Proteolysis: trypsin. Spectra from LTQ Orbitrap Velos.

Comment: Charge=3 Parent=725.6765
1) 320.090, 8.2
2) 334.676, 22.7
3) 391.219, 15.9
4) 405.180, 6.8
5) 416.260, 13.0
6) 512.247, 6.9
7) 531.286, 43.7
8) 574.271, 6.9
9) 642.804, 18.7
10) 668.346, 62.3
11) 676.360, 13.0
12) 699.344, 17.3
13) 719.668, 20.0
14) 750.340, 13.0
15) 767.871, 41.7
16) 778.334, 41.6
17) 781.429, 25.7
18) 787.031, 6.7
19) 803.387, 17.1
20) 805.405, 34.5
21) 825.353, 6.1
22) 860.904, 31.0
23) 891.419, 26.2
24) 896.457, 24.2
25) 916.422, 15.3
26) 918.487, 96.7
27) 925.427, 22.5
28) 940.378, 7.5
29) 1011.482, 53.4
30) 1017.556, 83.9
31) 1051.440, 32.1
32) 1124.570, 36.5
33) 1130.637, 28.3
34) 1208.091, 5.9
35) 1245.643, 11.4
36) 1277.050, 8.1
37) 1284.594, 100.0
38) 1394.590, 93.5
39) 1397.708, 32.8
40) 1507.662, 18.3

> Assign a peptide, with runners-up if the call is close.
[Gln->pyro-Glu]-QTLEDAHIC[Carbamidomethyl]IDDLHDQLR 99%

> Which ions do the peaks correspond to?
* 334.676 = y5 2+
* 391.219 = y6 2+
* 416.260 = y3
* 531.286 = y4
* 642.804 = y10 2+
* 668.346 = y5
* 699.344 = y11 2+
* 719.668 = p-H2O 3+
* 750.340 = a7
* 767.871 = y12 2+
* 778.334 = b7
* 781.429 = y6
* 803.387 = y13 2+
* 860.904 = y14 2+
* 891.419 = b8
* 896.457 = y7
* 916.422 = y15-H2O 2+
* 925.427 = y15 2+
* 1011.482 = y8
* 1051.440 = b9
* 1124.570 = y9
* 1284.594 = y10
* 1394.590 = b12
* 1507.662 = b13

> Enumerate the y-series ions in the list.
y3, y4, y5, y6, y7, y8, y9, y10, y11, y12, y13, y14 and y15.

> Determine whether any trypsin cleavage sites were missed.
The peptide contains none.

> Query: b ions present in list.
b7, b8, b9, b12 and b13.

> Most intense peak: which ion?
It is y10 at m/z 1284.594: the last 10 residues (CIDDLHDQLR), charge 1+.